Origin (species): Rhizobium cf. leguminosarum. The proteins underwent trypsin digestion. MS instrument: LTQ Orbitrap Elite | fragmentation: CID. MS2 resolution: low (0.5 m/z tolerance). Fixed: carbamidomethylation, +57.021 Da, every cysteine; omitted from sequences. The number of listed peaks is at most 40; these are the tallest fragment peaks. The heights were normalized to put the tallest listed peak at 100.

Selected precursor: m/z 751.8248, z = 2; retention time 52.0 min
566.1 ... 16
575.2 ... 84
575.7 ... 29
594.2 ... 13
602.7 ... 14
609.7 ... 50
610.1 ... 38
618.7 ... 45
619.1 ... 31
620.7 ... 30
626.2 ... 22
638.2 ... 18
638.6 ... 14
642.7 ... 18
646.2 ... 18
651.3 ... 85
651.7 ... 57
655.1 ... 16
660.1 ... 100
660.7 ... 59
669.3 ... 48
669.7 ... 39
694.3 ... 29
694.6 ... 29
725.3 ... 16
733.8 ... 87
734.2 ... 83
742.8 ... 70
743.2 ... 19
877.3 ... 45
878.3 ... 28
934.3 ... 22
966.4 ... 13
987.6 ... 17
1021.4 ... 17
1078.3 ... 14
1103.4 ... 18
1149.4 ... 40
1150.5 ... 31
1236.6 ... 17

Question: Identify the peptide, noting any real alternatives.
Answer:
1) DFHHGPWGSGASTF | 0.99

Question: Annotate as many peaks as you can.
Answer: 566.1 [a5]; 575.2 [b11²⁺]; 594.2 [b5]; 618.7 [b12²⁺]; 620.7 [y12²⁺]; 626.2 [y7]; 669.3 [b13²⁺]; 694.3 [y13²⁺]; 742.8 [parent-H2O²⁺]; 877.3 [b7]; 878.3 [b7 13C]; 934.3 [b8]; 966.4 [y10]; 1021.4 [b9]; 1078.3 [b10]; 1103.4 [y11]; 1149.4 [b11]; 1150.5 [b11 13C]; 1236.6 [b12]

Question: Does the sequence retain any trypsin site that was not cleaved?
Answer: It has none.

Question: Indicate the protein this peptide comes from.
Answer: NADP-dependent phosphogluconate dehydrogenase (gndA, A0ACD5FBE3, Rhizobium leguminosarum), residues 470 to 483; it is shared, with other genes numbering 6.

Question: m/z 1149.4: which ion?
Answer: m/z 1149.4 corresponds to b11, i.e. the first 11 residues (DFHHGPWGSGA), charge 1+.